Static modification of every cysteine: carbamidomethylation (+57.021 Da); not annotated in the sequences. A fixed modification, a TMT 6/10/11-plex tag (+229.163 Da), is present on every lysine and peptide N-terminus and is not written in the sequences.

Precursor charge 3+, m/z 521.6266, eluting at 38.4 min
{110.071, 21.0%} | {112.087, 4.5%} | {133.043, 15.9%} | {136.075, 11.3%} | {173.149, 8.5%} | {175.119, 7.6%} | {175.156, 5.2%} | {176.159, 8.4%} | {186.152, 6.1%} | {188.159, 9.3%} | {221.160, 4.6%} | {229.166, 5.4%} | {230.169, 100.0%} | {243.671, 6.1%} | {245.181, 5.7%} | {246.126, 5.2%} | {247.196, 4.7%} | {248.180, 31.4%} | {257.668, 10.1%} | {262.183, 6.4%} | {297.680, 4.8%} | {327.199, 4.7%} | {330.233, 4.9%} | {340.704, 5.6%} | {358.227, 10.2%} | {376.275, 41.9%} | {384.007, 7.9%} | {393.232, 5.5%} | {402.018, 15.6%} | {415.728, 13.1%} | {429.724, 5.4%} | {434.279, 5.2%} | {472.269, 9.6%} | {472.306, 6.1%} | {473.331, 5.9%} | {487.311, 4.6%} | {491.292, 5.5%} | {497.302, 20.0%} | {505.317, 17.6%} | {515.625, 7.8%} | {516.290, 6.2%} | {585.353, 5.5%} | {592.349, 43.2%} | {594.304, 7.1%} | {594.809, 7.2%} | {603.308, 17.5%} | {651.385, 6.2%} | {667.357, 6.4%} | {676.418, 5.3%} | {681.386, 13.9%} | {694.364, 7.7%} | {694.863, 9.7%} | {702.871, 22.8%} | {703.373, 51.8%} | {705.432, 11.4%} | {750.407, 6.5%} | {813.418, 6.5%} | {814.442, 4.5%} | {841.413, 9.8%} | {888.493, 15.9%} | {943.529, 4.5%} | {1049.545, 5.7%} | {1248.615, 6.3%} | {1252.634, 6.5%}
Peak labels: 230.169: cleaved tag, 592.349: y3, 376.275: y1, 497.302: b2-NH3, 505.317: y2, 133.043: C(cam) immonium, 681.386: b4-NH3, 705.432: y4, 358.227: b1, 257.668: b2 2+, 841.413: b5-NH3, 515.625: prec-H2O 3+, 594.809: y8-NH3 2+, 594.304: b8 2+, 1049.545: y7, 340.704: b4-H2O 2+, 429.724: b5 2+, 330.233: a1, 297.680: b3-NH3 2+, 487.311: y2-H2O, 112.087: R-NH3 immonium
Putative peptide: QRPSCLSEK
Match confidence: secure
Mods: only the fixed ones
Elemental formula: C60[13C]8H117N17[15N]2O20S
Error: -4.6 ppm
Explained intensity: 46%
Cleavages seen: 6 of 8
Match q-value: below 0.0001
Organism: Mus musculus
Order not shown by the fragments: P3-C5

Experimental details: The material is from Mus musculus. Sample details: material: CD4+ T cell blasts; extract: streptavidin affinity purification; mixed: p110δ-AviTag vs control pull-down, unstimulated vs TCR-stimulated. Enzyme used for proteolysis: trypsin. The mass spectrometer used was Q Exactive Plus, with HCD as the fragmentation method.